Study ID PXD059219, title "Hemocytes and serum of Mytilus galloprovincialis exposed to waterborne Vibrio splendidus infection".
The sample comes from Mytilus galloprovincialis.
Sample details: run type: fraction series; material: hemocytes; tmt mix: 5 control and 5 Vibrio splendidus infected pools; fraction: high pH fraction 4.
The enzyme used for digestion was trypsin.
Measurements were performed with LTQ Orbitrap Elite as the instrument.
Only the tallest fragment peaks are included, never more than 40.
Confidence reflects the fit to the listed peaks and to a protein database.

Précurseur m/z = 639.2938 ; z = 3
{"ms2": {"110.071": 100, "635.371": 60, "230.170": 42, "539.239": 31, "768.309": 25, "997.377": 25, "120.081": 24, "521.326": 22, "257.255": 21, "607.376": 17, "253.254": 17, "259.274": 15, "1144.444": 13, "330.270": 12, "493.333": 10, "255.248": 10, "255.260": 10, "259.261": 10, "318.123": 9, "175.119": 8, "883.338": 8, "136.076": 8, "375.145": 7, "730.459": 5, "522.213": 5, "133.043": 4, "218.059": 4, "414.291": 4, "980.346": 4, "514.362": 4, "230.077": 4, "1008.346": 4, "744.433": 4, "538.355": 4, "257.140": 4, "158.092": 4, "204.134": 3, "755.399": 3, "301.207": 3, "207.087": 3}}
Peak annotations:
m/z 175.12: y1+ +R
m/z 539.24: y4+ +FGC(+57.02)
m/z 768.31: y7+ +GGD
m/z 883.34: y8+ +D
m/z 997.38: y9+ +N
m/z 1144.44: y10+ +F
m/z 521.33: b2+ +(+229.16)-KY
m/z 635.37: b3+ +N
m/z 158.09: y1-NH3+
m/z 318.12: y2-NH3+
m/z 375.15: y3-NH3+
m/z 522.21: y4-NH3+
m/z 980.35: y9-NH3+
m/z 755.40: b4-NH3+
m/z 330.27: a1+
m/z 493.33: a2+
m/z 607.38: a3+
m/z 218.06: GC(+57.02) internal
m/z 230.08: ND internal
m/z 110.07: Imm-H
m/z 120.08: Imm-F
m/z 133.04: Imm-C(cam)
m/z 136.08: Imm-Y
m/z 230.17: cleaved tag
Match: (+229.16)-KYNHFNDGGDFGC(+57.02)R (0.85); or K(+229.16)YNHFNDGGDFGC(+57.02)R (0.10)
Calculated mass: 1914.8634 Da; Explained intensity: 79%; Cleavages seen: 8 of 13; Source protein: Large ribosomal subunit protein uL30 (MGAL_10B033177, A0A8B6E6I0); Neutral mass: 1914.860 Da